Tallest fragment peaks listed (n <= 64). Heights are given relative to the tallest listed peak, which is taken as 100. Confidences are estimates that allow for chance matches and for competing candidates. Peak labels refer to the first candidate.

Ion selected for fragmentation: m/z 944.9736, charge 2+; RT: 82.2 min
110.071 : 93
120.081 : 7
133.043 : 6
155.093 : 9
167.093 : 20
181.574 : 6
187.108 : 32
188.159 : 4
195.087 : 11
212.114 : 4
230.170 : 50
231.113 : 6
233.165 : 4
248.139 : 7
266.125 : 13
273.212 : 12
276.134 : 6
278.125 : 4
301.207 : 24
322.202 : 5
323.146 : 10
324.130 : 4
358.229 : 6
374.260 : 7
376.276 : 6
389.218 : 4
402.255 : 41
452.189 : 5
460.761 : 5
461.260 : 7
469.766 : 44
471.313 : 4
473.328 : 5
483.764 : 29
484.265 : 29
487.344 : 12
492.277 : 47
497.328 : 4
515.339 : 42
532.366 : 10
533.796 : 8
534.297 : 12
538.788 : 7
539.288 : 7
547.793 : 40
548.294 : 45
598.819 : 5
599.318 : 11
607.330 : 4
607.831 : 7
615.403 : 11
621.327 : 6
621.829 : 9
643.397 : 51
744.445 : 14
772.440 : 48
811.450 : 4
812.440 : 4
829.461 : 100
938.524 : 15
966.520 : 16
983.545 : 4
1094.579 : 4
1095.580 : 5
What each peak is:
110.071	Imm-H
120.081	Imm-F
133.043	Imm-C(cam)
167.093	internal GH-CO
187.108	y(2)
195.087	internal GH
230.170	cleaved tag
248.139	internal QF-CO
266.125	internal HQ
273.212	a(1)
276.134	internal QF
301.207	b(1)
323.146	internal GHQ
324.130	internal EGH
374.260	a(2)
389.218	internal QFL
402.255	b(2)
452.189	internal QEGH
483.764	b(7)(2+)
484.265	b(7)(2+) isotope
487.344	a(3)
497.328	b(3)-H2O
515.339	b(3)
538.788	b(8)-H2O(2+)
539.288	b(8)-H2O(2+) isotope
547.793	b(8)(2+)
548.294	b(8)(2+) isotope
615.403	a(4)
621.327	b(9)(2+)
643.397	b(4)
744.445	a(5)
772.440	b(5)
811.450	b(6)-H2O
812.440	b(6)-NH3
829.461	b(6)
938.524	a(7)
966.520	b(7)
1094.579	b(8)
1095.580	b(8) isotope
Proposed peptides:
- [+229.1629]-ATLQEGHQFLC[+57.0215]STPA [0.99]
Mods: a TMT 6/10/11-plex tag on the N-terminus and carbamidomethylation on C11; Molecular formula: C79[13C]4H130N21[15N]O26S; Calculated monoisotopic mass: 1887.9352 Da; Precursor mass error: -1.3 ppm; Share of listed intensity explained: 78%; Backbone bonds with an ion: 10 of 14; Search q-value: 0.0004; Organism: Mus musculus; Neutral mass: 1887.933 Da; Residues the ladder does not order: L10-T13, P14-A15

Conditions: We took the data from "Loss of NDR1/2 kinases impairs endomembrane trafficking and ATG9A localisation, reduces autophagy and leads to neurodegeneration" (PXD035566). The origin of the sample is Mus musculus. Conditions of this sample: strain: C57BL/6J background; material: hippocampus; time: postnatal day 20; extract: total proteome (phospho-enrichment flow-through), high-pH reversed-phase fraction; tmt mix: 5 control and 5 Ndr1/2 double knockout hippocampi; fraction: high-pH fraction 4. Cleaved with trypsin. The instrument in this experiment was Orbitrap Eclipse; ions were fragmented by HCD.